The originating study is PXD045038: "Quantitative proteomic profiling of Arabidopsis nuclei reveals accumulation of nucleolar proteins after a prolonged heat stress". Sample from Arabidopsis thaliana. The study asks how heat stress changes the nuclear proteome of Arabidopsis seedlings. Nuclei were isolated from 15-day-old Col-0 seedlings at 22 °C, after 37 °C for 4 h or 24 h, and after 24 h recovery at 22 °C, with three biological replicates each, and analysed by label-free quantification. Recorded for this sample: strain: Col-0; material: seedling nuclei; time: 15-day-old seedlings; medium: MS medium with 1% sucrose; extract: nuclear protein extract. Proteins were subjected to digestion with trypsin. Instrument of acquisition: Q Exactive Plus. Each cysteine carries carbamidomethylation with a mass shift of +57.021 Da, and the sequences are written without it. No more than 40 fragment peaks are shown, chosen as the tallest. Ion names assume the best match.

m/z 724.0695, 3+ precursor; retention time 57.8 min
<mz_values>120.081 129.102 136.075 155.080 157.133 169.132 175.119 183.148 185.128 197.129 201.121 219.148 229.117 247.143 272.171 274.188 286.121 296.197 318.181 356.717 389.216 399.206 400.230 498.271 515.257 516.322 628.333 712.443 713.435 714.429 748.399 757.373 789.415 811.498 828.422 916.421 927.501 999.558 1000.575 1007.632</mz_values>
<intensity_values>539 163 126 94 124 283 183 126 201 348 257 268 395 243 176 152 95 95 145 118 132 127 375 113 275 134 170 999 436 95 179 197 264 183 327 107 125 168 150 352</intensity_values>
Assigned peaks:
Imm-F 120.081
internal-PG 155.080
internal-PV-CO 169.132
y1 175.119
internal-PV 197.129
internal-EV-CO 201.121
a2 219.148
internal-EV 229.117
b2 247.143
y2 274.188
internal-PVV 296.197
b3 318.181
y6^2 356.717
b4 389.216
y4 516.322
y6 712.443
b7 748.399
y7 811.498
y9 1007.632
Match: VFAAVLM[+15.9949]PGSSSPVVPVIEVR [confident, 99%]
Modifications: oxidation on M7
Theoretical neutral mass: 2169.1868 Da
Share of listed intensity explained: 56%
Bonds covered: 10 of 20
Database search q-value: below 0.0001
Observed mass: 2169.187 Da
Stretches of unproven order: V1-F2, V5-M7, P8-S12, P13-V14, P16-V17, I18-E19